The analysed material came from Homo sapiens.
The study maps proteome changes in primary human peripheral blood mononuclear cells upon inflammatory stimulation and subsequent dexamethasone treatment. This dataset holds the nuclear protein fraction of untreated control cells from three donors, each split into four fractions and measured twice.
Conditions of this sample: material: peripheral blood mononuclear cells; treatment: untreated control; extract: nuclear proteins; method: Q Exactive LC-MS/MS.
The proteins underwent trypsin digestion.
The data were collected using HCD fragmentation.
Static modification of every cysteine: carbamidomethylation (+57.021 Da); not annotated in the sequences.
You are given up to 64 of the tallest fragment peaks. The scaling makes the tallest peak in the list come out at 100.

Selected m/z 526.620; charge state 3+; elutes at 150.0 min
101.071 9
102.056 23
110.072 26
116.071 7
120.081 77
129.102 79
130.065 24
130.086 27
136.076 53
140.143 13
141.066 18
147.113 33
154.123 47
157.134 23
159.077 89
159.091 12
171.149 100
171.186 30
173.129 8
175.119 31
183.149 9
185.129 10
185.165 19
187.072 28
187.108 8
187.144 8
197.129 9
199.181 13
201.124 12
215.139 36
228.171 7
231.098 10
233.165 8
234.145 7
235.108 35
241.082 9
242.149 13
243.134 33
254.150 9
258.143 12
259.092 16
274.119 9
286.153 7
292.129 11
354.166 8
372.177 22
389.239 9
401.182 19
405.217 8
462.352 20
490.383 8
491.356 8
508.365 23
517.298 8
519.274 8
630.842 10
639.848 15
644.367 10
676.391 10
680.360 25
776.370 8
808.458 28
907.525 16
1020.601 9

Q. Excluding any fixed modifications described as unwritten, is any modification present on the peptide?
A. The answer is no.

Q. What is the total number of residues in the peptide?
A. Length: 13 residues.

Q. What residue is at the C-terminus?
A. Lysine, written K.

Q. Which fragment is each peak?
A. 147.11 is y1 +K; 389.24 is y3 +LE; 517.30 is y4 +Q; 680.36 is y5 +Y; 808.46 is y6 +K; 907.53 is y7 +V; 1020.60 is y8 +L; 639.85 is y10++ +EE; 187.07 is b2 +DA; 129.10 is y1-H2O; 130.09 is y1-NH3; 258.14 is y2-H2O; 630.84 is y10-H2O++; 159.08 is a2; 354.17 is internal-IEE-H2O; 372.18 is internal-IEE; 101.07 is imm. Q; 102.06 is imm. E; 136.08 is imm. Y

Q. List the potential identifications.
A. DAIEELVKYQLEK
Estimated confidence: confident, 99%